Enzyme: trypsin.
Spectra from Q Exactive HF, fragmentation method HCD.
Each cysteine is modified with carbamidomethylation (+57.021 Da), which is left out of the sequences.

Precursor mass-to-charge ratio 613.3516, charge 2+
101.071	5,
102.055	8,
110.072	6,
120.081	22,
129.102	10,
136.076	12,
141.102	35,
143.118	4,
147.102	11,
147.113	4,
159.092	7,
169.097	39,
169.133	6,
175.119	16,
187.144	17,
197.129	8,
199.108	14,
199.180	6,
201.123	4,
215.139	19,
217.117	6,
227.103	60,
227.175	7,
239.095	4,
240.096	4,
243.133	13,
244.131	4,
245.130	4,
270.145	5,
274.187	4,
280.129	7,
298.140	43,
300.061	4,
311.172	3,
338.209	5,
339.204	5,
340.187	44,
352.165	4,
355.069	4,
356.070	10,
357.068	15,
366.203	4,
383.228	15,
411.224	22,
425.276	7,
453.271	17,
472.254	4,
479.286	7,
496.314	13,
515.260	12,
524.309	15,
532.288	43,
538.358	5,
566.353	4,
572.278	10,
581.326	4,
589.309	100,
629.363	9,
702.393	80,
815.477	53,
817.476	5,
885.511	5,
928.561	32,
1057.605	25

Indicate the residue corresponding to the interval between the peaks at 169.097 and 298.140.
Gap: 129.043 | Match: glutamate (E) | Residue mass: 129.043

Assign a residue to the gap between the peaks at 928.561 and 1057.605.
The difference is 129.044, which corresponds to glutamate (E), residue mass 129.043.

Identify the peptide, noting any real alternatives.
APELLLGPPYR (firm, 99%)

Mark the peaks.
{"imm(E)": 102.055, "imm(Y)": 136.076, "a2": 141.102, "b2": 169.097, "y1": 175.119, "int PE-CO": 199.108, "int LL-CO": 199.180, "int EL-CO": 215.139, "int PE": 227.103, "int LL": 227.175, "int EL": 243.133, "a3": 270.145, "b3-H2O": 280.129, "b3": 298.140, "int PEL": 340.187, "a4": 383.228, "b4": 411.224, "int PELL": 453.271, "a5": 496.314, "y4-NH3": 515.260, "b5": 524.309, "y4": 532.288, "int PELLL": 566.353, "y5-NH3": 572.278, "y5": 589.309, "y6": 702.393, "y7": 815.477, "y8": 928.561, "y9": 1057.605}

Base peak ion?
m/z 589.309 is labelled y5, which refers to the last 5 residues (GPPYR), charge 1+.